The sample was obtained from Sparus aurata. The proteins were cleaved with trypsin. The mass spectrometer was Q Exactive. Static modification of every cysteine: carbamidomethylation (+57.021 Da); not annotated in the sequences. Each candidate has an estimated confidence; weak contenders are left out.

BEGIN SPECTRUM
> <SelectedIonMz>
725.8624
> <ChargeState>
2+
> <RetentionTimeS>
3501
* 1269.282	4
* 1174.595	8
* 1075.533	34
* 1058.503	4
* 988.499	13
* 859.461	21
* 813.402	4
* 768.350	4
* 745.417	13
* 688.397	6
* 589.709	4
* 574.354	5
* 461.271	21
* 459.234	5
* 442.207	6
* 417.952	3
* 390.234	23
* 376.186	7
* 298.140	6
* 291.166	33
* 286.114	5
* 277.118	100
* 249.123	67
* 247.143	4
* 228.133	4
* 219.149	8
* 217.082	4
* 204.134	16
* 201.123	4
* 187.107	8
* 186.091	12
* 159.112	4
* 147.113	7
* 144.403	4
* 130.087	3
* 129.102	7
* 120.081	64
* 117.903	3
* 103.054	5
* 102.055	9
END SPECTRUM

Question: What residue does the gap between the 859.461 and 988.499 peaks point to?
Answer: Taking the difference yields 129.038, in agreement with glutamate (E), residue mass 129.043.

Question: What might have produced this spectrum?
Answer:
1. FEVSENGNLAVSGK | 0.99

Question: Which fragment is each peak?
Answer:
102.055 imm E
120.081 imm F
129.102 y1-H2O
130.087 y1-NH3
147.113 y1
187.107 y2-NH3
204.134 y2
217.082 int(SE)
228.133 int(NL)
249.123 a2
277.118 b2
286.114 int(NGN)
291.166 y3
376.186 b3
390.234 y4
461.271 y5
574.354 y6
688.397 y7
745.417 y8
859.461 y9
988.499 y10
1058.503 y11-NH3
1075.533 y11
1174.595 y12

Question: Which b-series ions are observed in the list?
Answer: b2 and b3.

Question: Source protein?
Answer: Fatty acid synthase (FASN, A0A671VFH0), residues 945 to 958.

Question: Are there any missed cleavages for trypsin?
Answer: Zero.

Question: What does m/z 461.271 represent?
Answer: m/z 461.271 = y5; the last 5 residues (AVSGK), charge 1+.